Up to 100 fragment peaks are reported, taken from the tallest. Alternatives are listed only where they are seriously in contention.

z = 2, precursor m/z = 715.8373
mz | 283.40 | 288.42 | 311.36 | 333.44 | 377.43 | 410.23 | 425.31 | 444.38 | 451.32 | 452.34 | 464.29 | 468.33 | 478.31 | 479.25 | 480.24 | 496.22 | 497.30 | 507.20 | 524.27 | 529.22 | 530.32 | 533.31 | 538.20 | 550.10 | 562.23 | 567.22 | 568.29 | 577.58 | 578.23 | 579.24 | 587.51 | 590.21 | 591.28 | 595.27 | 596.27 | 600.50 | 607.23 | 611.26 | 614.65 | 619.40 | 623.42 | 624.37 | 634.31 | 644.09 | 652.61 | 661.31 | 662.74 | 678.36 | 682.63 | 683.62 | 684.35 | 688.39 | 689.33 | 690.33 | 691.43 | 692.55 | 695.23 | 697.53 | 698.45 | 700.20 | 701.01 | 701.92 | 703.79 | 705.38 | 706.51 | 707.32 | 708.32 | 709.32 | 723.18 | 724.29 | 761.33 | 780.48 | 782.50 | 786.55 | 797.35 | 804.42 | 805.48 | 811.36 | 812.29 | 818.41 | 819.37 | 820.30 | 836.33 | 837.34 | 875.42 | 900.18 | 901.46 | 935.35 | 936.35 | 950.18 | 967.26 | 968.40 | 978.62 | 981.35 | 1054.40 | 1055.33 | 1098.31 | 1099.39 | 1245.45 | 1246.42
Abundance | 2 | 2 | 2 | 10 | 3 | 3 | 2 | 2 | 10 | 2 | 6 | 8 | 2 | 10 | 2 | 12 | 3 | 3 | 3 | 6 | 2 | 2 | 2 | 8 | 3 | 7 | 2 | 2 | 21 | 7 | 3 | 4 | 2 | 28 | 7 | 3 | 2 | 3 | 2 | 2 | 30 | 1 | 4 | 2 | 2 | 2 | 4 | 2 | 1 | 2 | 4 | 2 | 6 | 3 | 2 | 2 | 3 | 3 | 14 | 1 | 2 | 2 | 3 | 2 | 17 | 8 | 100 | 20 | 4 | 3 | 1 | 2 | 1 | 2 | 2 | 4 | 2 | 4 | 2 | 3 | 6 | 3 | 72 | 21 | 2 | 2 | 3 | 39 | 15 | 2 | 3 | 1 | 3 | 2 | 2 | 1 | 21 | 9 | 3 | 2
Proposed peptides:
#1 ANFYVQPFSSDR 99%
PTMs: none; Precursor error: -1.8 ppm; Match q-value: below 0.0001; Precursor neutral mass: 1429.660 Da
Peak assignments:
- y6, 708.32
- y7, 836.33
- y8, 935.35
- y10^2+, 623.42
- b5, 595.27
- y7 iso1, 837.34
- b5-NH3, 578.23
- y9, 1098.31
- y6 iso1, 709.32
- y8 iso1, 936.35
- b4, 496.22
- b4-NH3, 479.25
- b3, 333.44
- y9 iso1, 1099.39
- b5-NH3 iso1, 579.24
- b5 iso1, 596.27
- a5, 567.22
- y4, 464.29
- y7-NH3, 819.37
- b6, 723.18
- y10, 1245.45
- y7-H2O, 818.41
- y5, 611.26
- b4 iso1, 497.30
- b9, 1054.40
- y10 iso1, 1246.42
- b4-NH3 iso1, 480.24
- b9 iso1, 1055.33

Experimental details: The biological source of the sample is Bemisia tabaci. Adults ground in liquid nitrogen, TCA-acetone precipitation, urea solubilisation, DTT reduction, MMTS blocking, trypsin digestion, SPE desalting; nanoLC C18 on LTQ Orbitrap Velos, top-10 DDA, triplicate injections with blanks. Experimental condition: material: whole adult insects; medium: cotton seedlings. The protease used was trypsin. MS used: LTQ Orbitrap Velos. Fragment m/z values are accurate only to about 0.5.